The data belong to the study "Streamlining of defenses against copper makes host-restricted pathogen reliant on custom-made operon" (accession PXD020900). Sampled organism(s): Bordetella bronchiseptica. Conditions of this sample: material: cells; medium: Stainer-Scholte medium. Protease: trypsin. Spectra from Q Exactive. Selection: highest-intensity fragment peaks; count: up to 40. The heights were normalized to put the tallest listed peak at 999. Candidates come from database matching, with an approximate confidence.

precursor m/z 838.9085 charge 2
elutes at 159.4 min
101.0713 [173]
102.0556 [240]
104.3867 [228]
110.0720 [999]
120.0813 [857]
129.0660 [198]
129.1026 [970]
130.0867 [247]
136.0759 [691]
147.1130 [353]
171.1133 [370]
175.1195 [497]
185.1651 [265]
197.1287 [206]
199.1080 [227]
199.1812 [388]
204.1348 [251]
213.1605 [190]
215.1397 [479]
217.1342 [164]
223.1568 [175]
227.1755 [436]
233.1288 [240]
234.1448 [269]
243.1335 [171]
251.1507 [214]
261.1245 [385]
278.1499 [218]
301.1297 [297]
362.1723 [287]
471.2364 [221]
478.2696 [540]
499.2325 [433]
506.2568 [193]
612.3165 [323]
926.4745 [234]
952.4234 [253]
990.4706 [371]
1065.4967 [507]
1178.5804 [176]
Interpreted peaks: 147.11 = y1 +K | 234.14 = y2 +S | 478.27 = y4 +PF | 952.42 = y9 | 1065.50 = y10 +I | 1178.58 = y11 +I | 199.11 = b2 +TP | 362.17 = b3 +Y | 499.23 = b4 +H | 612.32 = b5 +I | 129.10 = y1-H2O | 130.09 = y1-NH3 | 171.11 = a2 | 471.24 = a4 | 199.18 = II-CO internal | 223.16 = HI-CO internal | 227.18 = II internal | 233.13 = PY-CO internal | 251.15 = HI internal | 261.12 = PY internal | 301.13 = YH internal | 110.07 = immonium H | 120.08 = immonium F | 136.08 = immonium Y
Candidate peptides:
- TPYHIIGGDMNPFSK [0.99]
Modified residues: none; Formula: C76H113N19O22S; Precursor mass error: -0.2 ppm; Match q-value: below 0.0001; Organism: Bordetella bronchiseptica; Observed mass: 1675.802 Da